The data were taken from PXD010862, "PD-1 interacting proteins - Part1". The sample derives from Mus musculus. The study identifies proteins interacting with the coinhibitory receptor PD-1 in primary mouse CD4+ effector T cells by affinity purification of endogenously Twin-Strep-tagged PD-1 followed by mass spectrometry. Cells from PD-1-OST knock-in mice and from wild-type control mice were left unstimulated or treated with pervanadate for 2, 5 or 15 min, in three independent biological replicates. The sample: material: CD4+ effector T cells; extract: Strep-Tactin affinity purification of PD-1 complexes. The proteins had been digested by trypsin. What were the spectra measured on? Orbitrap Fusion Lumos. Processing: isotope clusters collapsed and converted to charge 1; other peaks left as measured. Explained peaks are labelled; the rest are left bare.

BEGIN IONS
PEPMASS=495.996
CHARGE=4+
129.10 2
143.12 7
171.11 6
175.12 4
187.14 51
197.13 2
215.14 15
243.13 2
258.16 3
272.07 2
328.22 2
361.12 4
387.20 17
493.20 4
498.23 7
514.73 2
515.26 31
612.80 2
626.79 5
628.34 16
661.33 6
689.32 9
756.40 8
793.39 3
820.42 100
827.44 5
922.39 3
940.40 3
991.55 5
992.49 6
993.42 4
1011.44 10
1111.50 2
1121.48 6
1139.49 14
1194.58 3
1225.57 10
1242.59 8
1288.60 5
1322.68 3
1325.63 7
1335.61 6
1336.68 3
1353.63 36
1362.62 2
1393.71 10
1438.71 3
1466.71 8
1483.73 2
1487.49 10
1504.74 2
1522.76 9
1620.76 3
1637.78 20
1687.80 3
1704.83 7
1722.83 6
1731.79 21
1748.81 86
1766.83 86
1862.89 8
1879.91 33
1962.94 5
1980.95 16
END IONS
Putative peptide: unassigned